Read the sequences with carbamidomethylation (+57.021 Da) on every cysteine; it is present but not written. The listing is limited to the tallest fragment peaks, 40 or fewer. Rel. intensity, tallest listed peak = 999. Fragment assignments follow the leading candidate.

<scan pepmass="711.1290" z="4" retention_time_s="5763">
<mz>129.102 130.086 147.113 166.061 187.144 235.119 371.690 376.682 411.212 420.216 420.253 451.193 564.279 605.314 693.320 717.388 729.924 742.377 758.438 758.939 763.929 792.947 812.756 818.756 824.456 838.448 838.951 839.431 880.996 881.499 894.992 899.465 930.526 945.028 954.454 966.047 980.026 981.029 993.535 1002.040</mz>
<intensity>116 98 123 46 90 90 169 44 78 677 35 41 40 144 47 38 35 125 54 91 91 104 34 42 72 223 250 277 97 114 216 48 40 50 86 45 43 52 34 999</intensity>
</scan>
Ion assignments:
m/z 129.102: y1-H2O
m/z 130.086: y1-NH3
m/z 147.113: y1
m/z 187.144: a2
m/z 235.119: int(PH)
m/z 371.690: y6²⁺
m/z 411.212: y7-H2O²⁺
m/z 420.216: y7²⁺
m/z 451.193: int(PHSE)
m/z 564.279: int(PHSEL)
m/z 605.314: y5
m/z 693.320: int(PHSELE)
m/z 729.924: b12²⁺
m/z 742.377: y6
m/z 758.438: b13²⁺
m/z 758.939: b13²⁺ isotope
m/z 838.448: b14²⁺
m/z 838.951: b14²⁺ isotope
m/z 839.431: y7
m/z 894.992: b15²⁺
m/z 954.454: y8
m/z 993.535: b17-NH3²⁺
m/z 1002.040: b17²⁺
What it could be: {"TIFDLRQRLLTTGCLVDPHSELEK": 0.90}
Calculated mass: 2840.4855 Da
Precursor error: +0.5 ppm
Bond coverage: 9 of 23
Stretches of unproven order: T1-T12, S20-E23

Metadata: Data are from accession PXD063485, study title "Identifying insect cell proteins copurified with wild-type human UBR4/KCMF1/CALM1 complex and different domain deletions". The sample originates from Trichoplusia ni. Recorded for this sample: strain: High Five cells; material: purified recombinant human UBR4/KCMF1/CALM1 complex with copurified insect proteins; extract: HisTrap affinity and size-exclusion purification. The digesting enzyme was trypsin. Fragmentation: HCD; instrument: Orbitrap Exploris 480.